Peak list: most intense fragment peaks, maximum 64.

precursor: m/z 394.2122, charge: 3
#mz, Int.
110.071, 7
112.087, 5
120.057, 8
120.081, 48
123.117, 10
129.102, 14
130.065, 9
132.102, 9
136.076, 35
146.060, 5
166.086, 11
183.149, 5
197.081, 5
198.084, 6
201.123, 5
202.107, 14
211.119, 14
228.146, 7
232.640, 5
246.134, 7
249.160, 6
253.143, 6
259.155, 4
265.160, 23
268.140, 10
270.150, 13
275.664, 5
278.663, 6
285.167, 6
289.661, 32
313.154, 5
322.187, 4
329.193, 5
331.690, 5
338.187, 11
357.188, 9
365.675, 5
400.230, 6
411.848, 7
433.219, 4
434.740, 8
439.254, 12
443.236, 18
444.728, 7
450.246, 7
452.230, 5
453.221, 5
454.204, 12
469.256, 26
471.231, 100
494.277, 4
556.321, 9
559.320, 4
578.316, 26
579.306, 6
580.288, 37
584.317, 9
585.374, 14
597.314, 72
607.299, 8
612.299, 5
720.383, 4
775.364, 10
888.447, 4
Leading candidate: ARENIQRFF (99%)
Elemental formula: C53H81N17O14
Monoisotopic mass: 1179.6149 Da
Precursor error: -0.1 ppm
Explained intensity: 51%
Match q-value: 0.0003
Source protein: Serum amyloid A-1 protein (SAA1, P0DJI8)
Measured neutral mass: 1179.615 Da
Order not fixed by the main ion series: A1-R2
Fragment annotation: 471.231: b4, 597.314: y4, 120.081: immonium F, 580.288: y4-NH3, 469.256: y3, 443.236: a4, 211.119: b2-NH3, 454.204: b4-NH3, 166.086: y1, 584.317: b5, 556.321: a5, 357.188: b3, 434.740: b7 2+, 228.146: b2, 285.167: internal QR, 579.306: y4-H2O, 453.221: b4-H2O, 329.193: a3, 112.087: immonium R-NH3, 452.230: y3-NH3, 313.154: y2

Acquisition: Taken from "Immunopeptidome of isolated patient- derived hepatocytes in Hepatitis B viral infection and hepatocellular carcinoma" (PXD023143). Organism(s): Homo sapiens. Sample conditions: extract: HLA-I bound peptides (immunoprecipitation). Enzyme: none (no digestion step). Tandem mass spectra were obtained on Orbitrap Fusion Lumos by means of HCD fragmentation.